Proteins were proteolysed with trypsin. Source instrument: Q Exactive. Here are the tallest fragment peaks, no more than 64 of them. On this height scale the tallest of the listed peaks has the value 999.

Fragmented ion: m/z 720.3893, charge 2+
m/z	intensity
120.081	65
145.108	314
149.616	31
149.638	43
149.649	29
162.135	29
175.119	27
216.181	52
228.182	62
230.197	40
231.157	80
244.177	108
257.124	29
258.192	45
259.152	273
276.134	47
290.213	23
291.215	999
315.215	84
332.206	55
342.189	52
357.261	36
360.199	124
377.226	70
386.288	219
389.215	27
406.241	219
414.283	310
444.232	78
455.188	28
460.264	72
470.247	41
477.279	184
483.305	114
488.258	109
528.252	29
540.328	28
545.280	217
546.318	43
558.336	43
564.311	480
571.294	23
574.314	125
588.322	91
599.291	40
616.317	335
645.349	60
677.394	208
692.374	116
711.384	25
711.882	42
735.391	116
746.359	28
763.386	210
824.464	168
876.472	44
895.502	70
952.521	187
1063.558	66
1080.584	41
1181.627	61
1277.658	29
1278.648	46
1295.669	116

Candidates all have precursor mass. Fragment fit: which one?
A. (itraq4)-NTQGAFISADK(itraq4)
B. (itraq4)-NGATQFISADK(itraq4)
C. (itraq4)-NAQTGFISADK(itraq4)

Choice A, (itraq4)-NTQGAFISADK(itraq4). For the b and y ions, the match counts are 17 for A, 13 for B and 11 for C.

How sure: near certain
Peak labels: 120.081 (imm. F), 145.108 (whole tag), 231.157 (a1), 257.124 (internal-QGA), 259.152 (b1), 276.134 (internal-GAF), 291.215 (y1), 332.206 (a2), 342.189 (b2-H2O), 360.199 (b2), 389.215 (y2-NH3), 406.241 (y2), 460.264 (a3), 470.247 (b3-H2O), 477.279 (y3), 488.258 (b3), 528.252 (b4-NH3), 545.280 (b4), 564.311 (y4), 588.322 (a5), 599.291 (b5-NH3), 616.317 (b5), 677.394 (y5), 711.384 (parent-H2O++), 711.882 (parent-NH3++), 735.391 (a6), 746.359 (b6-NH3), 763.386 (b6), 824.464 (y6), 876.472 (b7), 895.502 (y7), 952.521 (y8), 1063.558 (y9-NH3), 1080.584 (y9), 1181.627 (y10)